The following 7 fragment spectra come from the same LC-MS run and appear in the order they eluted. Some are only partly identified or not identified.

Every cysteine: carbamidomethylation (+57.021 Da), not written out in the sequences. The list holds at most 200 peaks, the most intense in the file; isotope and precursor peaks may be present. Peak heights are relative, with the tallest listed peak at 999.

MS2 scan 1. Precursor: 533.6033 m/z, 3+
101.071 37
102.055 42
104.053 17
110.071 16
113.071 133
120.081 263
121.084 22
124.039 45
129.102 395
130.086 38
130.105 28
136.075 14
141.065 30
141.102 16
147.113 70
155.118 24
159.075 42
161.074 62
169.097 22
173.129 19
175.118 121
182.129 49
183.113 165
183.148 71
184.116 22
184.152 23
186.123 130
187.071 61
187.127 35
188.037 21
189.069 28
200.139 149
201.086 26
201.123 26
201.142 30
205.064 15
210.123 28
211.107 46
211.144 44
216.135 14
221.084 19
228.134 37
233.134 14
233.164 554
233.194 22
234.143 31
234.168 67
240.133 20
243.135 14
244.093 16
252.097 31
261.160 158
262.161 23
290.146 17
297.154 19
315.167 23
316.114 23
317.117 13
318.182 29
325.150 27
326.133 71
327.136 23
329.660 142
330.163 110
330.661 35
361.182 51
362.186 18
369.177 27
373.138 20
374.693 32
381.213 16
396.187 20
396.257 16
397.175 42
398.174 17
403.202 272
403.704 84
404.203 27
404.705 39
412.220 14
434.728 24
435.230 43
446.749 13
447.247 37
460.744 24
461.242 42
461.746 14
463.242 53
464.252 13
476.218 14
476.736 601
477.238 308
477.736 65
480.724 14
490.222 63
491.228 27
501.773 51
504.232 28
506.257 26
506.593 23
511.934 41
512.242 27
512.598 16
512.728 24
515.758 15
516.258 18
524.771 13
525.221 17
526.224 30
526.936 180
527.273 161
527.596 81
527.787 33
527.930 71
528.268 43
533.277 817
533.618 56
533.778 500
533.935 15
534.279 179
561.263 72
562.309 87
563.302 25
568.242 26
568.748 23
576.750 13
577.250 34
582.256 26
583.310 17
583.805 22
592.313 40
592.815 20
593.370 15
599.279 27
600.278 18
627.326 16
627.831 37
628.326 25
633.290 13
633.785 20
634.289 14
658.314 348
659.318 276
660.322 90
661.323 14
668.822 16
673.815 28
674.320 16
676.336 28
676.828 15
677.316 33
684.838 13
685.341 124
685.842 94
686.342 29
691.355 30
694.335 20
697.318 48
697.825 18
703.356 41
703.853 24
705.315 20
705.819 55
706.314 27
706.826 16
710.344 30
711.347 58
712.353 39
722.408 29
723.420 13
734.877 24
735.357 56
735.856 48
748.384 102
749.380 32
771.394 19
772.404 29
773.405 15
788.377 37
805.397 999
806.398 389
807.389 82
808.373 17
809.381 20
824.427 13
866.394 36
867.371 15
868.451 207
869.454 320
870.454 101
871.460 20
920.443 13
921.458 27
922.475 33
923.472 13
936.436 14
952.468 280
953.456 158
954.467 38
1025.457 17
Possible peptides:
* QVDAEGKPLPAEGER isolated at M+3 (highly likely, 90%)
Formula: C67H110N20O25; Calculated mass: 1594.7951 Da; Cleavages seen: 9 of 14
Fragment assignments: 101.071 [a1], 102.055 [imm(E)], 175.118 [y1], 200.139 [a2], 201.142 [a2 13C], 210.123 [b2-H2O], 211.107 [b2-NH3], 228.134 [b2], 315.167 [a3], 316.114 [DAE internal], 325.150 [b3-H2O], 326.133 [b3-NH3], 327.136 [b3-NH3 13C], 329.660 [y6++], 330.163 [y6++ 13C], 330.661 [y6++ 13C2], 361.182 [y3], 362.186 [y3 13C], 396.187 [b4-H2O], 396.257 [GKPL internal], 397.175 [b4-NH3], 398.174 [b4-NH3 13C], 412.220 [EGKP internal], 434.728 [y8++], 435.230 [y8++ 13C], 460.744 [b9-H2O++], 461.242 [b9-H2O++ 13C], 461.746 [b9-H2O++ 13C2], 490.222 [y4], 491.228 [y4 13C], 561.263 [y5], 582.256 [b6-H2O], 627.326 [y12++], 627.831 [y12++ 13C], 658.314 [y6], 659.318 [y6 13C], 660.322 [y6 13C2], 661.323 [y6 13C3], 684.838 [y13++], 685.341 [y13++ 13C], 685.842 [y13++ 13C2], 686.342 [y13++ 13C3], 710.344 [b7-H2O], 711.347 [b14++], 771.394 [y7], 772.404 [y7 13C], 773.405 [y7 13C2], 868.451 [y8], 869.454 [y8 13C], 870.454 [y8 13C2], 871.460 [y8 13C3], 921.458 [b9-NH3]

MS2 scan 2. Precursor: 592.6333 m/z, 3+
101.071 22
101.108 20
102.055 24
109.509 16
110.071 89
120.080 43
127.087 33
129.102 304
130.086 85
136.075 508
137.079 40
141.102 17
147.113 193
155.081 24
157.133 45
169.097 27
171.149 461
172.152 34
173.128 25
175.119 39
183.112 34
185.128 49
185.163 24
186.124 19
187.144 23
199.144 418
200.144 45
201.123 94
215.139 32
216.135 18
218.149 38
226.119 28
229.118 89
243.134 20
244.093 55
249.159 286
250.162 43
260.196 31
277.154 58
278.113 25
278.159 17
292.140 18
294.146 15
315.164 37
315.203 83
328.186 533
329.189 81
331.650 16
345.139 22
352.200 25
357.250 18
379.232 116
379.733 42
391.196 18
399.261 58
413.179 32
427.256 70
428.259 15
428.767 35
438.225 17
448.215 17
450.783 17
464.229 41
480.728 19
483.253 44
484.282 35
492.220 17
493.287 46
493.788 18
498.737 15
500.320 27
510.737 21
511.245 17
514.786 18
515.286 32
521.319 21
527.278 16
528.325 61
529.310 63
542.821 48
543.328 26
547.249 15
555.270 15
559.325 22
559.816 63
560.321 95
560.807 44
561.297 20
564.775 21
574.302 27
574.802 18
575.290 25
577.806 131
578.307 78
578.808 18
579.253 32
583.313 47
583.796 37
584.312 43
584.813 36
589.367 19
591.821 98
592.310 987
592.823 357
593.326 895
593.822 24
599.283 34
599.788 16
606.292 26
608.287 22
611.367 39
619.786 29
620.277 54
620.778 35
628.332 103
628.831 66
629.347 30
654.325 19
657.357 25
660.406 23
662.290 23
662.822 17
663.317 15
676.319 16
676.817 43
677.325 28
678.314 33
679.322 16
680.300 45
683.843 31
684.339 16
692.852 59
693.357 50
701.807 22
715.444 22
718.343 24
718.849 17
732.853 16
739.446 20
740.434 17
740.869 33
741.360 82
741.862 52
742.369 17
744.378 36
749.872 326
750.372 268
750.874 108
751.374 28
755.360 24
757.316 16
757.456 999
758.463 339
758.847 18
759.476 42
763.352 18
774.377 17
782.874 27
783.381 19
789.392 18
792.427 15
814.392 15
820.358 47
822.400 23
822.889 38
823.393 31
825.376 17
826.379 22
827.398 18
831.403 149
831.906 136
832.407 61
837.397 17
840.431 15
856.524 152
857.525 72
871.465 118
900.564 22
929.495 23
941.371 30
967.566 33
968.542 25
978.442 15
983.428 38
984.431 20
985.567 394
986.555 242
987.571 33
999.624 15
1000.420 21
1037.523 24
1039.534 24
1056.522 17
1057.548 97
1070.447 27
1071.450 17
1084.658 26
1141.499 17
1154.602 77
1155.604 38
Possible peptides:
* LYNETPQHRDNFIK isolated at M+1 (almost certain, 99%)
Formula: C79H119N23O24; Calculated mass: 1773.8798 Da; Cleavages seen: 9 of 13
Fragment assignments: 101.071 [imm(Q)], 101.108 [imm(K)], 102.055 [imm(E)], 110.071 [imm(H)], 120.080 [imm(F)], 129.102 [y1-H2O], 130.086 [y1-NH3], 136.075 [imm(Y)], 137.079 [imm(Y) 13C], 147.113 [y1], 249.159 [a2], 250.162 [a2 13C], 260.196 [y2], 277.154 [b2], 278.159 [b2 13C], 345.139 [NET internal], 391.196 [b3], 577.806 [y9++], 578.307 [y9++ 13C], 578.808 [y9++ 13C2], 628.332 [y10++], 628.831 [y10++ 13C], 683.843 [y11-H2O++], 684.339 [y11-H2O++ 13C], 692.852 [y11++], 693.357 [y11++ 13C], 718.343 [b6], 740.869 [y12-H2O++], 741.360 [y12-NH3++], 741.862 [y12-NH3++ 13C], 742.369 [y12-NH3++ 13C2], 749.872 [y12++], 750.372 [y12++ 13C], 750.874 [y12++ 13C2], 751.374 [y12++ 13C3], 822.400 [y13-H2O++], 822.889 [y13-NH3++], 823.393 [y13-NH3++ 13C], 831.403 [y13++], 831.906 [y13++ 13C], 832.407 [y13++ 13C2], 929.495 [y7], 1039.534 [y8-H2O], 1057.548 [y8], 1154.602 [y9], 1155.604 [y9 13C]

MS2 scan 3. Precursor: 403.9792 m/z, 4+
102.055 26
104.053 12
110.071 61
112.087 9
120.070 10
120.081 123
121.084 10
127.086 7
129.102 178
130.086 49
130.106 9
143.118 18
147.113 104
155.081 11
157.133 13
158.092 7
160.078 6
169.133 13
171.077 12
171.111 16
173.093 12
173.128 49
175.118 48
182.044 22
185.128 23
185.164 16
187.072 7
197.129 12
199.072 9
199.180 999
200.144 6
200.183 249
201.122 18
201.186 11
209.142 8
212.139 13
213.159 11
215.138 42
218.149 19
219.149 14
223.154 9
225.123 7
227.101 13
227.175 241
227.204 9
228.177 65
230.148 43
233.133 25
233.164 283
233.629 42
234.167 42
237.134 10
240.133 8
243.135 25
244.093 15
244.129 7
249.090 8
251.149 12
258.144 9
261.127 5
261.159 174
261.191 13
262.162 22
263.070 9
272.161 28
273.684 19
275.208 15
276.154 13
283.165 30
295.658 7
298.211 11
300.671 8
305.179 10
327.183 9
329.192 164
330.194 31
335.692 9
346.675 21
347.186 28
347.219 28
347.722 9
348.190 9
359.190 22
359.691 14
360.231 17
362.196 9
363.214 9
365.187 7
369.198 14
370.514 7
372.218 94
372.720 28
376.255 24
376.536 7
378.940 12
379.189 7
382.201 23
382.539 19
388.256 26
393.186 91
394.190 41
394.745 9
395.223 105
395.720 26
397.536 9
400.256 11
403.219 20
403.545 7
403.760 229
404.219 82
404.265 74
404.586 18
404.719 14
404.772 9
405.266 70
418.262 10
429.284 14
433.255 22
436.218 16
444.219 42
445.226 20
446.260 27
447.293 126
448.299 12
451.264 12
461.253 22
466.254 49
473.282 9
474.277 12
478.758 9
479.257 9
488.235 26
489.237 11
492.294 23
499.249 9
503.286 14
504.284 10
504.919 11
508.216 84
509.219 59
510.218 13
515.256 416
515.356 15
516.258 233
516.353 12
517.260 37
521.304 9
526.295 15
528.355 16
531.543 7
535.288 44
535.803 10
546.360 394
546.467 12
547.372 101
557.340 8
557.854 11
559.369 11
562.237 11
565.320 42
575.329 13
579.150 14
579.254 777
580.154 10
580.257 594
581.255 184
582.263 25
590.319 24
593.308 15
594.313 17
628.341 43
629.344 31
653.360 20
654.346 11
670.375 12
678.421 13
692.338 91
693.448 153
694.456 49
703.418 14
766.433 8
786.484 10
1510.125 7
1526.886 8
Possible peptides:
* TKIDSKIPEGPVAEK isolated at M+1 (about even, 50%)
Fragment assignments: 102.055 [imm(E)], 129.102 [y1-H2O], 130.086 [y1-NH3], 130.106 [y1-H2O 13C], 147.113 [y1], 212.139 [b2-H2O], 230.148 [b2], 258.144 [y2-H2O], 272.161 [y5++], 276.154 [y2], 300.671 [y6++], 347.186 [y3], 348.190 [y3 13C], 365.187 [y7++], 433.255 [b8-H2O++], 446.260 [y4], 461.253 [y9-H2O++], 526.295 [y5-NH3], 535.288 [b10++]

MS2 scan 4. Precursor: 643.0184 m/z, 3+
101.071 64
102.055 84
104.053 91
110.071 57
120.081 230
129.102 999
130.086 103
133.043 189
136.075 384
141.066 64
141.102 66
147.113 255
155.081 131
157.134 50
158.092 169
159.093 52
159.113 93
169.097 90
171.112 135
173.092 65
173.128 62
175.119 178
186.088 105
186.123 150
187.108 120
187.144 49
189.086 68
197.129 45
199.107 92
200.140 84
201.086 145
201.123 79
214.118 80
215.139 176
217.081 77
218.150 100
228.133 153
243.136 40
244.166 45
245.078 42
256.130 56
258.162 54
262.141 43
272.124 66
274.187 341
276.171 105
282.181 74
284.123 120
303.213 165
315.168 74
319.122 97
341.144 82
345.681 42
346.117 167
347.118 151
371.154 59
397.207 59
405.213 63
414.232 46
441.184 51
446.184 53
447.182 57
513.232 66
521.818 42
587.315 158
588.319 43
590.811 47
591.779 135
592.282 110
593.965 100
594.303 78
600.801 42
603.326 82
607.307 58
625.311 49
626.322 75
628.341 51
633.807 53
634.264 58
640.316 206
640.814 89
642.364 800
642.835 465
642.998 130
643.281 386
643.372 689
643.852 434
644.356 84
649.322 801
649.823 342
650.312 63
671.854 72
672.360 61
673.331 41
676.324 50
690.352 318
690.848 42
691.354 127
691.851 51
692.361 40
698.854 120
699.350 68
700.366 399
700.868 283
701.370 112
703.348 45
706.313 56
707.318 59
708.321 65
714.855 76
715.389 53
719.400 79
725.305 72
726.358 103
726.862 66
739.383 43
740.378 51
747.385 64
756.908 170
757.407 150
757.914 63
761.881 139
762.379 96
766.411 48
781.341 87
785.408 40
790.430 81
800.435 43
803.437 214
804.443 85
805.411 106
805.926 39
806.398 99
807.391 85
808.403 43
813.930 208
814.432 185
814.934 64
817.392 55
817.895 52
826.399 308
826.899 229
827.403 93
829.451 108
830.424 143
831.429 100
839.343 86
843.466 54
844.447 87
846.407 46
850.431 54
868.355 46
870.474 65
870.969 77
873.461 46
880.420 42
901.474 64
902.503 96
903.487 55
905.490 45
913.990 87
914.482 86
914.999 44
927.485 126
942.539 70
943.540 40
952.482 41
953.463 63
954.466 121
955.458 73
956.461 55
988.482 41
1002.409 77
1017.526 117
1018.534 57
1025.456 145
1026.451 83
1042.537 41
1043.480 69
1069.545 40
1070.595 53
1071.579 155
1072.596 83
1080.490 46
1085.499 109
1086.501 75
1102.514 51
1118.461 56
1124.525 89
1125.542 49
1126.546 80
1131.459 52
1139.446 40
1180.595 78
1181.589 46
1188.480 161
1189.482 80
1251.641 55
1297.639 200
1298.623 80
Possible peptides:
* VSLNLGSNAQINKPTDVR isolated at M+1 (almost certain, 99%)
Formula: C81H140N26O28; Calculated mass: 1925.0330 Da; Cleavages seen: 14 of 17
Fragment assignments: 101.071 [imm(Q)], 158.092 [y1-NH3], 159.113 [a2], 169.097 [b2-H2O], 175.119 [y1], 187.108 [b2], 274.187 [y2], 282.181 [b3-H2O], 397.207 [b4-NH3], 414.232 [b4], 587.315 [y5], 588.319 [y5 13C], 628.341 [y11++], 671.854 [y12++], 672.360 [y12++ 13C], 700.366 [y13++], 700.868 [y13++ 13C], 701.370 [y13++ 13C2], 756.908 [y14++], 757.407 [y14++ 13C], 757.914 [y14++ 13C2], 785.408 [b8], 805.411 [y15-NH3++], 813.930 [y15++], 814.432 [y15++ 13C], 814.934 [y15++ 13C2], 829.451 [y7], 870.474 [y16++], 870.969 [y16++ 13C], 913.990 [y17++], 942.539 [y8], 943.540 [y8 13C], 1070.595 [y9]

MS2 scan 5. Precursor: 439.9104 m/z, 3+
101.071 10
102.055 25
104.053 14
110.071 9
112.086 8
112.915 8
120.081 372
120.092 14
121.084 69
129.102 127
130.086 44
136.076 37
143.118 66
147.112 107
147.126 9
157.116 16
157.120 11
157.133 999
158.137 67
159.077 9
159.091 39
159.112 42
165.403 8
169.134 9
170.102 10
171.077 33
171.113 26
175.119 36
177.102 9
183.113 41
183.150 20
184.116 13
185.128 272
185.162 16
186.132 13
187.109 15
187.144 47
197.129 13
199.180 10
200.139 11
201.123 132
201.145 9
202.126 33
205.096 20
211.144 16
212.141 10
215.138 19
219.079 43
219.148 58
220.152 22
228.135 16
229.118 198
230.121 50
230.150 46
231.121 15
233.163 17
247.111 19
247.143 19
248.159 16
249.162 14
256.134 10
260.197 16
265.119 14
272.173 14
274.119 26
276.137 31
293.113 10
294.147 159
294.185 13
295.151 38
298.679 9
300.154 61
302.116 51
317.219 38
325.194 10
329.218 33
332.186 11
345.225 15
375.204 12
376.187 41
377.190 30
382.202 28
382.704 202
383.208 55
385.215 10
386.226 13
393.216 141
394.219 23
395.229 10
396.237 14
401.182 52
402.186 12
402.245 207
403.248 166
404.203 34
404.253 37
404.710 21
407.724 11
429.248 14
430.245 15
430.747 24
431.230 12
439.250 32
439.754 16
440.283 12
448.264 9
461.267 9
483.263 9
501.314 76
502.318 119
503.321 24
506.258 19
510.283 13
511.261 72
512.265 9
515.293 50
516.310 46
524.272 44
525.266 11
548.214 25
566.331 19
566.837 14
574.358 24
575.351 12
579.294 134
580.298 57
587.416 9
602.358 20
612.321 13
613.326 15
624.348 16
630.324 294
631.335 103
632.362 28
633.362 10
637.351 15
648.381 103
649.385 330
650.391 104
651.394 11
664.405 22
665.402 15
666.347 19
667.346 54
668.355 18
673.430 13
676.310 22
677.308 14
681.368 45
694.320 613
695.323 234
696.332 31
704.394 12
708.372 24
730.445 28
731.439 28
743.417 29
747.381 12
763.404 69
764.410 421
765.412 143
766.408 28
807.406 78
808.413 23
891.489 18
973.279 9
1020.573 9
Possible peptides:
* N[+0.9840]ARPALGIEFTK (highly likely, 85%)
Formula: C59H96N16O18; Calculated mass: 1316.7089 Da; Cleavages seen: 8 of 11
Fragment assignments: 102.055 [imm(E)], 112.086 [imm(R-NH3)], 120.081 [imm(F)], 121.084 [imm(F) 13C], 129.102 [y1-H2O], 130.086 [y1-NH3], 147.112 [y1], 159.077 [a2], 230.150 [y2-H2O], 248.159 [y2], 256.134 [b5++], 332.186 [b7-H2O++], 395.229 [y3], 430.747 [y8-H2O++], 483.263 [a5], 506.258 [y4-H2O], 511.261 [b5], 512.265 [b5 13C], 524.272 [y4], 566.331 [y10++], 566.837 [y10++ 13C], 624.348 [b6], 637.351 [y5], 681.368 [b7]

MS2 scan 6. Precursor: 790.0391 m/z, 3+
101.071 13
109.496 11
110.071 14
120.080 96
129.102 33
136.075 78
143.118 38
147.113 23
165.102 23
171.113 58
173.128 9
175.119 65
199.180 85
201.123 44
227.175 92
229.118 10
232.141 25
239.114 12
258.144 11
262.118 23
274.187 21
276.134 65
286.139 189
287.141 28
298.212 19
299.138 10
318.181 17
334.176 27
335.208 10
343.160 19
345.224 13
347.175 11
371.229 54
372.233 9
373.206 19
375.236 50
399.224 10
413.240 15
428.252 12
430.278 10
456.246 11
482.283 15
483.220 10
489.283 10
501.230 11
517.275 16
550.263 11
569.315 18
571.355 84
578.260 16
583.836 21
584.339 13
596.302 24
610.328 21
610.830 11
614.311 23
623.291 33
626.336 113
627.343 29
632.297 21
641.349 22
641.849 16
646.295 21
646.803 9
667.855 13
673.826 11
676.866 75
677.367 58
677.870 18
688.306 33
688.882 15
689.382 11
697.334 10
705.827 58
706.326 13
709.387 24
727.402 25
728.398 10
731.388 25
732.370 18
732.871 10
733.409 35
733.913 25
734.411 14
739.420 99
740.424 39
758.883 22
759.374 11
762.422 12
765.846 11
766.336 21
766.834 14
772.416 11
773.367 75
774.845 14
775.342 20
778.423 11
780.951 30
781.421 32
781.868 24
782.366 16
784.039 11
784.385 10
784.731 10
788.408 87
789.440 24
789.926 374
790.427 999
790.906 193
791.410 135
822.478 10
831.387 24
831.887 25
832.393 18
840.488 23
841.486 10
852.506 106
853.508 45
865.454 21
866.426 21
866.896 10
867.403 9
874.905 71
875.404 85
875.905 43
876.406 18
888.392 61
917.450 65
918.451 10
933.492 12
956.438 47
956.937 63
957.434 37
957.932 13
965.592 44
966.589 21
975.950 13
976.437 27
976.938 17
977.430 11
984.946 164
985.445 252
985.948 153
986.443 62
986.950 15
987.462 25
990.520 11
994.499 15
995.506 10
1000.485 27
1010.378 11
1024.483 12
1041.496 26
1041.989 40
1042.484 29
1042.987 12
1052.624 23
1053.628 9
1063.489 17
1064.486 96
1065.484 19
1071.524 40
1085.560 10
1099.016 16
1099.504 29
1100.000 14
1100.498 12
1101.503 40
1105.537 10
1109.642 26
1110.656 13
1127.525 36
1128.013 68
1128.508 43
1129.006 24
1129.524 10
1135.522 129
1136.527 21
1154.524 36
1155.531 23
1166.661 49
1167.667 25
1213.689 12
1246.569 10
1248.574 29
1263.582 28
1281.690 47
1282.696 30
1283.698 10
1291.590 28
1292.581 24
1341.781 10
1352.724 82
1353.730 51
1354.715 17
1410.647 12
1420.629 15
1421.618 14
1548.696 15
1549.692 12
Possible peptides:
* LGDIGYSIQEHCESNSFGVVR isolated at M+1 (almost certain, 99%)
Formula: C101H155N29O35S; Calculated mass: 2366.0961 Da; Cleavages seen: 17 of 20; From protein: Methionine aminopeptidase (map, A0A414L0N4)
Fragment assignments: 101.071 [imm(Q)], 110.071 [imm(H)], 120.080 [imm(F)], 136.075 [imm(Y)], 143.118 [a2], 171.113 [b2], 175.119 [y1], 258.144 [a3], 274.187 [y2], 286.139 [b3], 287.141 [b3 13C], 334.176 [IGY internal], 343.160 [GDIG internal], 371.229 [a4], 372.233 [a4 13C], 399.224 [b4], 428.252 [a5], 430.278 [y4], 456.246 [b5], 646.295 [y11++], 765.846 [y13-H2O++], 766.336 [y13-NH3++], 766.834 [y13-NH3++ 13C], 774.845 [y13++], 775.342 [y13++ 13C], 778.423 [y7], 784.039 [precursor-NH3+++], 831.387 [y14++], 831.887 [y14++ 13C], 832.393 [y14++ 13C2], 865.454 [y8], 874.905 [y15++], 875.404 [y15++ 13C], 875.905 [y15++ 13C2], 876.406 [y15++ 13C3], 956.438 [y16++], 956.937 [y16++ 13C], 957.434 [y16++ 13C2], 957.932 [y16++ 13C3], 975.950 [y17-H2O++], 976.437 [y17-NH3++], 976.938 [y17-NH3++ 13C], 984.946 [y17++], 985.445 [y17++ 13C], 985.948 [y17++ 13C2], 986.443 [y17++ 13C3], 994.499 [y9], 995.506 [y9 13C], 1041.496 [y18++], 1041.989 [y18++ 13C], 1042.484 [y18++ 13C2], 1042.987 [y18++ 13C3], 1099.016 [y19++], 1127.525 [y20++], 1154.524 [y10], 1155.531 [y10 13C], 1291.590 [y11], 1420.629 [y12], 1548.696 [y13], 1549.692 [y13 13C]

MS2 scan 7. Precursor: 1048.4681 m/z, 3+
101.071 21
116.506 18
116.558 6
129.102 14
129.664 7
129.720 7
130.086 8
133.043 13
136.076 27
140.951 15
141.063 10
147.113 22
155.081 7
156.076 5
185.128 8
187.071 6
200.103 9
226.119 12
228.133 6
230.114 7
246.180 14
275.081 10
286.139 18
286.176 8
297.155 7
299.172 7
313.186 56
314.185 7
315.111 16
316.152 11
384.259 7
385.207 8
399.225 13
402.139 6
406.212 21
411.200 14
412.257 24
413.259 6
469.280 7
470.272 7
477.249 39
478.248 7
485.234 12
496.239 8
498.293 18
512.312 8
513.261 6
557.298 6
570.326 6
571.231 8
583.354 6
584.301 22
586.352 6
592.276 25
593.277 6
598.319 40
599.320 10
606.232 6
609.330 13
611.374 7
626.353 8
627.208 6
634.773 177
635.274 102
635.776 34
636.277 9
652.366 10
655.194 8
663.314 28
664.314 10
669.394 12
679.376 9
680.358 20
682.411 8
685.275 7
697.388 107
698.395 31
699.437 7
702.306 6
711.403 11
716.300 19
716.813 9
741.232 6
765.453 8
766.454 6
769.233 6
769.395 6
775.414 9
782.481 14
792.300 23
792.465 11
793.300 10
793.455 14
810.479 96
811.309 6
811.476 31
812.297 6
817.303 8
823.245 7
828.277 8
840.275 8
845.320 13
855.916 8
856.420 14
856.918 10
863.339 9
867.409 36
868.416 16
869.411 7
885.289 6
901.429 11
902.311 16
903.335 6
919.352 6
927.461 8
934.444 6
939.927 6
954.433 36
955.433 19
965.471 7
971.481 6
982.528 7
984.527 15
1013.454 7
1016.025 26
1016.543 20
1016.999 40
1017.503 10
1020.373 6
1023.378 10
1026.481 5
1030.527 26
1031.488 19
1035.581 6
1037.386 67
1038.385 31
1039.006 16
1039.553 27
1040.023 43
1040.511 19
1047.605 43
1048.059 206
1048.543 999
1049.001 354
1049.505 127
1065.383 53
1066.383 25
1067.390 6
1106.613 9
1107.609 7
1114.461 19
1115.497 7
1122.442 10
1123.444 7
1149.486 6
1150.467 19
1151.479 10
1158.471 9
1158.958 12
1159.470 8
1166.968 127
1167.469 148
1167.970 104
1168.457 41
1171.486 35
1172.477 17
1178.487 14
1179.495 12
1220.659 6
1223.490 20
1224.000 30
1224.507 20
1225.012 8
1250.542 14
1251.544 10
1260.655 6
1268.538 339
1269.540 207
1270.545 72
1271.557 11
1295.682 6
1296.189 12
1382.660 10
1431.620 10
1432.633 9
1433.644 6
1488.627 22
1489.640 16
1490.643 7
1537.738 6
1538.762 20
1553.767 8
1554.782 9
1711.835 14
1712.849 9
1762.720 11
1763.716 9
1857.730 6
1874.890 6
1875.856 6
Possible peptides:
* IAQVGEVLPQANCGGCGYPGCSGFADACVK isolated at M+1 (almost certain, 99%)
Formula: C131H204N38O44S4; Calculated mass: 3141.3776 Da; Cleavages seen: 23 of 29
Fragment assignments: 101.071 [imm(Q)], 129.102 [y1-H2O], 130.086 [y1-NH3], 133.043 [imm(C(cam))], 136.076 [imm(Y)], 147.113 [y1], 155.081 [PG internal], 185.128 [b2], 187.071 [GE internal], 200.103 [AQ internal], 226.119 [PQ internal], 228.133 [QV internal], 246.180 [y2], 275.081 [NC internal], 286.139 [VGE internal], 297.155 [PQA internal], 299.172 [AQV internal], 313.186 [b3], 315.111 [PGC internal], 384.259 [a4], 385.207 [VGEV internal], 399.225 [GEVL internal], 406.212 [y3], 411.200 [PQAN internal], 412.257 [b4], 413.259 [b4 13C], 469.280 [b5], 477.249 [y4], 478.248 [y4 13C], 570.326 [a6], 571.231 [PQANC internal], 592.276 [y5], 593.277 [y5 13C], 598.319 [b6], 599.320 [b6 13C], 606.232 [PGCSGF internal], 634.773 [y12++], 635.274 [y12++ 13C], 635.776 [y12++ 13C2], 636.277 [y12++ 13C3], 663.314 [y6], 664.314 [y6 13C], 669.394 [a7], 679.376 [b7-H2O], 680.358 [b7-NH3], 697.388 [b7], 698.395 [b7 13C], 716.300 [y13++], 782.481 [a8], 792.465 [b8-H2O], 793.455 [b8-NH3], 810.479 [b8], 811.476 [b8 13C], 867.409 [y8], 868.416 [y8 13C], 869.411 [y8 13C2], 954.433 [y9], 955.433 [y9 13C], 1035.581 [b10], 1106.613 [b11], 1107.609 [b11 13C], 1114.461 [y10], 1166.968 [y22++], 1167.469 [y22++ 13C], 1167.970 [y22++ 13C2], 1171.486 [y11], 1220.659 [b12], 1250.542 [y12-H2O], 1251.544 [y12-H2O 13C], 1268.538 [y12], 1269.540 [y12 13C], 1270.545 [y12 13C2], 1271.557 [y12 13C3], 1488.627 [y14], 1489.640 [y14 13C], 1490.643 [y14 13C2]

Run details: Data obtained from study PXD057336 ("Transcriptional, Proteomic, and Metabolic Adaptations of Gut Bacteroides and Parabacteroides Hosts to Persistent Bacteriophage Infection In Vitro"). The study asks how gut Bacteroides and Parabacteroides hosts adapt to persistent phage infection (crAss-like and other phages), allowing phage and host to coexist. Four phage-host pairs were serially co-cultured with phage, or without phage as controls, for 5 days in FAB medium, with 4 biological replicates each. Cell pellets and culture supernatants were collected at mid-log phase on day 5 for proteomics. Digestion protease: trypsin. Fragment spectra were generated by HCD and measured on Orbitrap Exploris 480.